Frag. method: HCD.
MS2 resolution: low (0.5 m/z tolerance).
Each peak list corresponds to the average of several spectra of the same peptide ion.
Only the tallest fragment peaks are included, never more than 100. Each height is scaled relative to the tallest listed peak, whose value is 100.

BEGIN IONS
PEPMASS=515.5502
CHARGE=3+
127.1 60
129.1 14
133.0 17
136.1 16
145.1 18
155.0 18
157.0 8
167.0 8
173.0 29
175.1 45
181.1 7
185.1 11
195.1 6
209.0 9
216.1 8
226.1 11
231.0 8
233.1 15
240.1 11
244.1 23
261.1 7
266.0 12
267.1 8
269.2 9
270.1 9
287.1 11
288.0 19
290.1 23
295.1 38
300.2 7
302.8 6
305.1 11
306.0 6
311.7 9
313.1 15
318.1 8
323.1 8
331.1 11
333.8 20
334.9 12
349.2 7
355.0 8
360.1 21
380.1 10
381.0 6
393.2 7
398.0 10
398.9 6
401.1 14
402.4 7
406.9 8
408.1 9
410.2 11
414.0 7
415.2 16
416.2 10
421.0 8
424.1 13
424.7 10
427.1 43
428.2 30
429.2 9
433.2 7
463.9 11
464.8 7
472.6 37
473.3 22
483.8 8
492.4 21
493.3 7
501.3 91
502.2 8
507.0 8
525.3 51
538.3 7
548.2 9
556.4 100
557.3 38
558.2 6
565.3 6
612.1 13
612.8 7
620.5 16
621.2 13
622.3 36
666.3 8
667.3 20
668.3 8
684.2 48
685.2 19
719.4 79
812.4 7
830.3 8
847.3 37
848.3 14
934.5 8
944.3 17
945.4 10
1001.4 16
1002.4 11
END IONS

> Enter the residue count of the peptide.
Residues: 13.

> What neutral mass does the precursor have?
The neutral mass is 1543.629 Da, from (m/z − 1.00728) × 3.

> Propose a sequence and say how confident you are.
GDDQQGPYQEHDR [very high]

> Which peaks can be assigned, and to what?
136.1 [Imm-Y], 155.0 [b2-H2O], 157.0 [y1-H2O], 173.0 [b2], 175.1 [y1], 288.0 [b3], 290.1 [y2], 410.2 [y3-NH3], 424.1 [y6++], 427.1 [y3], 472.6 [y7++], 501.3 [y8++], 538.3 [y4-H2O], 556.4 [y4 or y9-H2O++], 565.3 [y9++], 666.3 [y5-H2O], 667.3 [y5-NH3], 668.3 [y5-NH3 isotope], 684.2 [y5], 685.2 [y5 isotope], 830.3 [y6-NH3], 847.3 [y6], 848.3 [y6 isotope], 944.3 [y7], 945.4 [y7 isotope], 1001.4 [y8], 1002.4 [y8 isotope]